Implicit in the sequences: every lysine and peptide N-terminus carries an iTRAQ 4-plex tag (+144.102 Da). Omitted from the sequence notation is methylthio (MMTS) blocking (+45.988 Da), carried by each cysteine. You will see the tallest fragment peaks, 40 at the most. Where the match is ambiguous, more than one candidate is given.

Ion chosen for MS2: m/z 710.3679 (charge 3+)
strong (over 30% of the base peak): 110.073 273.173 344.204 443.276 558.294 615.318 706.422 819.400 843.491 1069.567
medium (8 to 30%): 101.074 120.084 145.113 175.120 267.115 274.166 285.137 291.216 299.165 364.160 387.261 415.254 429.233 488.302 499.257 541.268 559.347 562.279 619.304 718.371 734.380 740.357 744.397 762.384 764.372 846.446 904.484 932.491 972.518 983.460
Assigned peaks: 1069.567 (y9), 819.400 (b7), 558.294 (b4), 706.422 (y6), 843.491 (y7), 615.318 (b5), 344.204 (b2), 110.073 (imm. H), 443.276 (b3), 273.173 (b1), 120.084 (imm. F), 559.347 (y5), 932.491 (b8), 762.384 (b6), 972.518 (y8), 175.120 (y1), 364.160 (int(PEH)), 541.268 (b4-NH3)
Peptide candidates:
1. QAVDGFGLQPEHFATVLR [secure, 99%]
Mass error: -17.3 ppm
Share of listed intensity explained: 64%
Bonds covered: 14 of 17
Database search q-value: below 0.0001
Order taken from the database: A14-L17

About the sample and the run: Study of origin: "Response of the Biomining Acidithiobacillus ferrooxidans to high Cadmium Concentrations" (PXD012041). Source organism: Acidithiobacillus ferrooxidans ATCC 53993. The sample: strain: ATCC 53993; material: cells; itraq mix: control (114), adapted to 100 mM CdSO4 (115), 60 min shock in 75 mM CdSO4 (116). The protein sample was treated with trypsin for digestion. Instrument of acquisition: TripleTOF 5600.